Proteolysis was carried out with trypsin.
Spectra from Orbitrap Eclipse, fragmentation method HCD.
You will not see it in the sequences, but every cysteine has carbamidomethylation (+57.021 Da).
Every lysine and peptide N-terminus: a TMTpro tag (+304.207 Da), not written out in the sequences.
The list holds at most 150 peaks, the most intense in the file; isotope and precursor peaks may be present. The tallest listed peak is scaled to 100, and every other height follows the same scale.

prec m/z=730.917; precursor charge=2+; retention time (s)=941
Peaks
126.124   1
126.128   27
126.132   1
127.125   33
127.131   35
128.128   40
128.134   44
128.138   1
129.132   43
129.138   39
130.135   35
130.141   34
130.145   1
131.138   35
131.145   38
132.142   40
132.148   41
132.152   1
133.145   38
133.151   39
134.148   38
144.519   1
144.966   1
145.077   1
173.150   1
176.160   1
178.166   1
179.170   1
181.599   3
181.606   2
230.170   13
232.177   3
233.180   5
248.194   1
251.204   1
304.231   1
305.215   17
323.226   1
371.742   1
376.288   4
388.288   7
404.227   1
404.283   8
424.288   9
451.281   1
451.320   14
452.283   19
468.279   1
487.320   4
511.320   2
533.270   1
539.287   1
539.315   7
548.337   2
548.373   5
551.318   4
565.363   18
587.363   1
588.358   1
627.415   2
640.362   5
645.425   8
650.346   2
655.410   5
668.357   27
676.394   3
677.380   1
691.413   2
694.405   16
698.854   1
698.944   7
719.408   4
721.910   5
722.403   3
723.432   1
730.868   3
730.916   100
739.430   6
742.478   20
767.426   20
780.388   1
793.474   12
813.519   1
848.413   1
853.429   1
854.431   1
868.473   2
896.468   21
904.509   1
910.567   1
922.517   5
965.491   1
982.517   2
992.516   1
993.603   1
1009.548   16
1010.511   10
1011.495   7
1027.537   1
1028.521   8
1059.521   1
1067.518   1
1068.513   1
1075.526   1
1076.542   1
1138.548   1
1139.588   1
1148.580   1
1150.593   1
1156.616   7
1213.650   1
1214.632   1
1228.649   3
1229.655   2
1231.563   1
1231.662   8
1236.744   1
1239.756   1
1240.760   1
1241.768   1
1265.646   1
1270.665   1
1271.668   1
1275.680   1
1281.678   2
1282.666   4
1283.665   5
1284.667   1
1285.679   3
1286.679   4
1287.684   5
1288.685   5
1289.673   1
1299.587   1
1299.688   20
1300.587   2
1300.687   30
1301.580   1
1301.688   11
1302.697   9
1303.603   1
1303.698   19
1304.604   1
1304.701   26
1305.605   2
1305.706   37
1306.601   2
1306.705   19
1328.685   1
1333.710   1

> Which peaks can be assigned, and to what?
730.92 [p^2], 128.13 [tag reporter], 129.13 [tag reporter], 132.15 [tag reporter], 132.14 [tag reporter], 128.13 [tag reporter], 133.15 [tag reporter], 129.14 [tag reporter], 134.15 [tag reporter], 131.15 [tag reporter], 133.15 [tag reporter], 127.13 [tag reporter], 131.14 [tag reporter], 130.14 [tag reporter], 130.14 [tag reporter], 127.13 [tag reporter], 668.36 [b(3)], 126.13 [tag reporter], 896.47 [b(5)], 767.43 [b(4)], 452.28 [b(1)], 565.36 [y(2)], 305.22 [whole tag], 694.41 [y(3)], 1009.55 [y(6)], 451.32 [y(1)], 793.47 [y(4)], 1010.51 [b(6)], 424.29 [a(1)], 539.32 [b(2)], 739.43 [a(4)], 922.52 [y(5)], 640.36 [a(3)], 721.91 [p-18^2], 676.39 [y(3)-18], 722.40 [p-17^2], 868.47 [a(5)], 982.52 [a(6)], 650.35 [b(3)-18], 548.34 [y(2)-17], 511.32 [a(2)], 904.51 [y(5)-18], 128.14 [tag reporter], 130.15 [tag reporter], 132.15 [tag reporter], 677.38 [y(3)-17], 126.12 [tag reporter], 126.13 [tag reporter]

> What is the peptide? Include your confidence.
FSEVENK
Probability correct: 0.99
Competing matches: none found

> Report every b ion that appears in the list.
b1, b2, b3, b4, b5 and b6.